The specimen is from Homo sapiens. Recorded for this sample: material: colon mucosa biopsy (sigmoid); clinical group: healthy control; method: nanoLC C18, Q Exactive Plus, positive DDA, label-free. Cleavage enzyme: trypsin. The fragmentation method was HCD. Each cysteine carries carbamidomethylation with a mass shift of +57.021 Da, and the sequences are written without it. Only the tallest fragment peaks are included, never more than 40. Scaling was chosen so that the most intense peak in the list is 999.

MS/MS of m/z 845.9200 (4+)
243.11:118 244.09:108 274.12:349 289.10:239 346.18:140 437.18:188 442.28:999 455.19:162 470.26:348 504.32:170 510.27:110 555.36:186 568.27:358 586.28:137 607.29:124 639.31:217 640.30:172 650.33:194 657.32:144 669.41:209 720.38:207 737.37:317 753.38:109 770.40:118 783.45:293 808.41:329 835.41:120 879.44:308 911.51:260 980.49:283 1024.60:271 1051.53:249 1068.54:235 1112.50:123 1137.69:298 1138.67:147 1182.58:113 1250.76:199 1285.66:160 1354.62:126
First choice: ETGANLAICQWGFDDEANHLLLQNNLPAVR at M+1 [90%]
Molecular formula: C147H227N43O47S
Calculated monoisotopic mass: 3378.6415 Da
Explained intensity: 57%
Backbone bonds with an ion: 12 of 29
Source protein: T-complex protein 1 subunit epsilon (CCT5, P48643)
Position in protein: 294-323
Protein's organism: Homo sapiens
Measured neutral mass: 3379.651 Da (M+1 peak)
Order not shown by the fragments: E1-L6, C9-W11, G12-H19, P27-R30
Marked peaks: 243.11 = int(QN); 274.12 = int(IC); 289.10 = int(CQ); 442.28 = y4; 455.19 = b5-H2O; 555.36 = y5; 568.27 = b6-H2O; 586.28 = b6; 639.31 = b7-H2O; 640.30 = b7-NH3; 657.32 = b7; 669.41 = y6; 753.38 = b8-NH3; 770.40 = b8; 783.45 = y7; 911.51 = y8; 1024.60 = y9; 1068.54 = y19^2; 1137.69 = y10; 1250.76 = y11